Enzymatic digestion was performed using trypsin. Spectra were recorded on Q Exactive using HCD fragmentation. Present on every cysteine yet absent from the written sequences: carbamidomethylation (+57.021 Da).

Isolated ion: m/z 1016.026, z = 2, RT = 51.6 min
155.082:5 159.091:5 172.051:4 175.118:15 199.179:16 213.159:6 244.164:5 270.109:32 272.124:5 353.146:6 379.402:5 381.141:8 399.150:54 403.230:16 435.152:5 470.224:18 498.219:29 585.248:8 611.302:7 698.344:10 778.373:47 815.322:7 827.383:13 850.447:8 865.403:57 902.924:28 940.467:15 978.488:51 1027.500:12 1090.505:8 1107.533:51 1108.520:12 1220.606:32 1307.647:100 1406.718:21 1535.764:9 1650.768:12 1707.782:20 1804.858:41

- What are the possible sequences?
  - ILPGDEVSLELSPYDLDR	fairly high, 90%

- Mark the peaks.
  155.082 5 int. PG
159.091 5 ?
172.051 4 ?
175.118 15 y1+
199.179 16 a2+
213.159 6 ?
244.164 5 ?
270.109 32 int. PGD
272.124 5 ?
353.146 6 ?
379.402 5 ?
381.141 8 ?
399.150 54 int. PGDE
403.230 16 y3+
435.152 5 ?
470.224 18 ?
498.219 29 int. PGDEV
585.248 8 int. PGDEVS
611.302 7 ?
698.344 10 ?
778.373 47 y6+
815.322 7 ?
827.383 13 ?
850.447 8 ?
865.403 57 y7+
902.924 28 y16++
940.467 15 ?
978.488 51 y8+
1027.500 12 ?
1090.505 8 y9-NH3+
1107.533 51 y9+
1108.520 12 ?
1220.606 32 y10+
1307.647 100 y11+
1406.718 21 y12+
1535.764 9 y13+
1650.768 12 y14+
1707.782 20 y15+
1804.858 41 y16+

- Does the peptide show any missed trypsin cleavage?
  No missed cleavages.